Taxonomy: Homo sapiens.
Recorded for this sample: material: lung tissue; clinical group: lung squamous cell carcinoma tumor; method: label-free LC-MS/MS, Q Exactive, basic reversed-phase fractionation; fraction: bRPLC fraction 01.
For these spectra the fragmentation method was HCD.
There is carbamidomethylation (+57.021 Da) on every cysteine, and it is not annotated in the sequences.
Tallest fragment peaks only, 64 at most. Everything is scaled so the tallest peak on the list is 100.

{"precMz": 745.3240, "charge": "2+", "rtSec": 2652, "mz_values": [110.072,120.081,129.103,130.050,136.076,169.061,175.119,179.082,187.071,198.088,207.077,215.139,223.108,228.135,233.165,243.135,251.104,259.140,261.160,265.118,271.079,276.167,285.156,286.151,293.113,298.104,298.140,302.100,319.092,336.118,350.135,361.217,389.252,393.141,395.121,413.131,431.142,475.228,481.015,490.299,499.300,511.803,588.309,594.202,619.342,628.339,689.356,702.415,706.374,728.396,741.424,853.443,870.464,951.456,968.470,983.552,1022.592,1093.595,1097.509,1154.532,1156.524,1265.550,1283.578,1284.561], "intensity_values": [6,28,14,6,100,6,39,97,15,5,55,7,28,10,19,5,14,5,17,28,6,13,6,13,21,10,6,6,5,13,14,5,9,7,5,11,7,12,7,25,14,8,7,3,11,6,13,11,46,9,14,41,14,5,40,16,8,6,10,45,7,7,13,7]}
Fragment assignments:
175.12,y1
276.17,y2
389.25,y3
490.30,y4
619.34,y5
706.37,y6
853.44,y7
968.47,y8
1097.51,y9
1154.53,y10
1283.58,y11
207.08,b1
336.12,b2
393.14,b3
259.14,y2-NH3
179.08,a1
169.06,int. EG-H2O
187.07,int. EG
215.14,int. TL
302.10,int. GED
350.14,int. DFS
431.14,int. EGED
120.08,imm. F
136.08,imm. Y
Sequences that fit:
* (+43.01)-YEGEDFSETLTR: confident, 99%
Modifications: carbamylation on the N-terminus
Calculated mass: 1488.6369 Da
Precursor error: -2.3 ppm
Intensity explained: 61%
Taxon: Homo sapiens